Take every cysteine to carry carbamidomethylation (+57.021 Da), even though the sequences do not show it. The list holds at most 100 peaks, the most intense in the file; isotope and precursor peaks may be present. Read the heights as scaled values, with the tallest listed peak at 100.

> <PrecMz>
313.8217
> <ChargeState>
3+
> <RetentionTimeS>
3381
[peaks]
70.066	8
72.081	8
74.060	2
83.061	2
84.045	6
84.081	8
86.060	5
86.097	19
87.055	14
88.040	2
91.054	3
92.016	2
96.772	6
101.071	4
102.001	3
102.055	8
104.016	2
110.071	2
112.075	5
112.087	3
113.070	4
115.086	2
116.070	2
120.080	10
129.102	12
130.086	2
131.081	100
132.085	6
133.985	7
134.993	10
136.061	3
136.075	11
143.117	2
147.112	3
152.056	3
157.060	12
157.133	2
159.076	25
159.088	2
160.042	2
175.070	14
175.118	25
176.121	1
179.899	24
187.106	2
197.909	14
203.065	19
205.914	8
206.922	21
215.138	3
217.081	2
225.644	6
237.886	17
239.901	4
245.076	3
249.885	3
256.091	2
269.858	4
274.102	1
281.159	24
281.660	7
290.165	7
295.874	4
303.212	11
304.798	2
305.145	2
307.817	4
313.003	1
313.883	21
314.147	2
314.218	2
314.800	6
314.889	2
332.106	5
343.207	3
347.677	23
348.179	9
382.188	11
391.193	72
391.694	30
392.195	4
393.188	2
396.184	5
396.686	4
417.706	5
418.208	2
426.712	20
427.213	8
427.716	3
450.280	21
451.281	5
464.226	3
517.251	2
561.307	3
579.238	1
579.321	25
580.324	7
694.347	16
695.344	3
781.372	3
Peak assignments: E-H2O immonium at 84.05, K-NH3 immonium at 84.08, D immonium at 88.04, E immonium at 102.06, R-NH3 immonium at 112.09, F immonium at 120.08, a2 at 131.08, a2 isotope at 132.09, b2 at 159.08, int SD-CO at 175.07, y1 at 175.12, y1 isotope at 176.12, int SD at 203.07, int DE-CO at 217.08, y3²⁺ at 225.64, int DE at 245.08, int ASD-H2O at 256.09, int ASD at 274.10, y4-H2O²⁺ at 281.16, y4-H2O²⁺ isotope at 281.66, y4²⁺ at 290.17, y2 at 303.21, prec-H2O³⁺ at 307.82, int SDE at 332.11, y5²⁺ at 347.68, y5²⁺ isotope at 348.18, y6-H2O²⁺ at 382.19, y6²⁺ at 391.19, y6²⁺ isotope at 391.69, y6²⁺ 2nd isotope at 392.20, y7-H2O²⁺ at 417.71, y7-H2O²⁺ isotope at 418.21, y7²⁺ at 426.71, y7²⁺ isotope at 427.21, y7²⁺ 2nd isotope at 427.72, y3 at 450.28, y3 isotope at 451.28, y4-H2O at 561.31, y4 at 579.32, y4 isotope at 580.32, y5 at 694.35, y5 isotope at 695.34, y6 at 781.37
Leading candidate: SASDEFKR (high)
Mods: none
Elemental formula: C39H62N12O15
Monoisotopic mass: 938.4458 Da
Matched intensity: 64%
Bonds covered: 7 of 7
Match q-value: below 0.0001

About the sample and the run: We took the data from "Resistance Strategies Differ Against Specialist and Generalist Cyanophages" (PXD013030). The sample: organism: Synechococcus; treatment: cyanophage infection. Proteolysis was carried out with trypsin. The peptide ions were fragmented by HCD; the mass spectrometer was Q Exactive.